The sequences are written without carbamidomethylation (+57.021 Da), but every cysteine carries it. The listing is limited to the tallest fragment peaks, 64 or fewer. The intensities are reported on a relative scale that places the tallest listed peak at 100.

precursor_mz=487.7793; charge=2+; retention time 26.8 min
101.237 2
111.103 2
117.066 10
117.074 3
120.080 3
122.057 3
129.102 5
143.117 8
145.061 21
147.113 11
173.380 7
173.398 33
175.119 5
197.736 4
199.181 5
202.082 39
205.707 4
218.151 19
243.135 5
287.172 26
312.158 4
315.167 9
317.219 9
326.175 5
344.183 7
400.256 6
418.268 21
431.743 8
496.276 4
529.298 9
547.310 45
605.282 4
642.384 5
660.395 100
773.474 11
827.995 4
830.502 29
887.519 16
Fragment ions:
- 117.066: a2
- 129.102: y1-H2O
- 145.061: b2
- 147.113: y1
- 202.082: b3
- 218.151: y2
- 243.135: int LE
- 287.172: a4
- 315.167: b4
- 317.219: y3
- 344.183: int LET
- 400.256: y4-H2O
- 418.268: y4
- 529.298: y5-H2O
- 547.310: y5
- 642.384: y6-H2O
- 660.395: y6
- 773.474: y7
- 830.502: y8
- 887.519: y9
Possible identities:
1. SGGLLETVAK | 99%
Modifications: none
Calculated monoisotopic mass: 973.5444 Da
Share of listed intensity explained: 79%
Backbone bonds with an ion: 9 of 9
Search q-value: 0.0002
Protein match: Uncharacterized protein (FEAC_07740, A0A0D8FVP2)
Location: 238-247
Taxon: Ferrimicrobium acidiphilum
Neutral mass: 973.544 Da

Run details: The sample was prepared from Ferrimicrobium acidiphilum DSM 19497. The sample: run type: fraction series; strain: DSM 19497; material: cells; fraction: basic reverse phase fraction 07. Peptides were generated by digestion with trypsin. Instrument = Orbitrap Fusion; fragmentation = HCD.